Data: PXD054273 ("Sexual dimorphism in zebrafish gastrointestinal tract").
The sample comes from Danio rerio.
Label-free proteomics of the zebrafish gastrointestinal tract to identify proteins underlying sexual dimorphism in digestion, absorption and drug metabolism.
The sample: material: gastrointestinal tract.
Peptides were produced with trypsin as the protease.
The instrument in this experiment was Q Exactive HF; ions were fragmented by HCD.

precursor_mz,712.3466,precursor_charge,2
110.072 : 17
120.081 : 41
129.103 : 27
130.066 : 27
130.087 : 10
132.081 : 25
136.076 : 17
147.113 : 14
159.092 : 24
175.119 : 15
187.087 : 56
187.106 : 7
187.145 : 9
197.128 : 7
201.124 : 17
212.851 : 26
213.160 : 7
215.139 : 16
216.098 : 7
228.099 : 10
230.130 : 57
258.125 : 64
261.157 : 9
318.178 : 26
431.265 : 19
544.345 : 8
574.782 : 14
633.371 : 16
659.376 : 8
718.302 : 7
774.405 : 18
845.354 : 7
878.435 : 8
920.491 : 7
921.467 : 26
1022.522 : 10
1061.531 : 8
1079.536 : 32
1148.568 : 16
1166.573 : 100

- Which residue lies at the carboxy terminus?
  K, lysine.

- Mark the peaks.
  147.113 y1
261.157 y2
318.178 y3
431.265 y4
544.345 y5
659.376 y6
774.405 y7
921.467 y8
1022.522 y9
1079.536 y10
1166.573 y11
258.125 b2
129.103 y1-H2O
130.087 y1-NH3
1061.531 y10-H2O
1148.568 y11-H2O
574.782 y11-H2O++
230.130 a2
120.081 imm. F
159.092 imm. W

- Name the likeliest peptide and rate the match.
    AWSGTFDDLIGNK (0.99)

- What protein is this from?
  Cationic amino acid transporter 2 family protein (zgc:175280, A9JTI3), residues 131 to 143.

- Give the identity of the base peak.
  The annotation at m/z 1166.573 is y11, which stands for the last 11 residues (SGTFDDLIGNK), charge 1+.

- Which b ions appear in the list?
  b2.

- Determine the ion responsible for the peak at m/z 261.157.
  m/z 261.157 = y2; the last 2 residues (NK), charge 1+.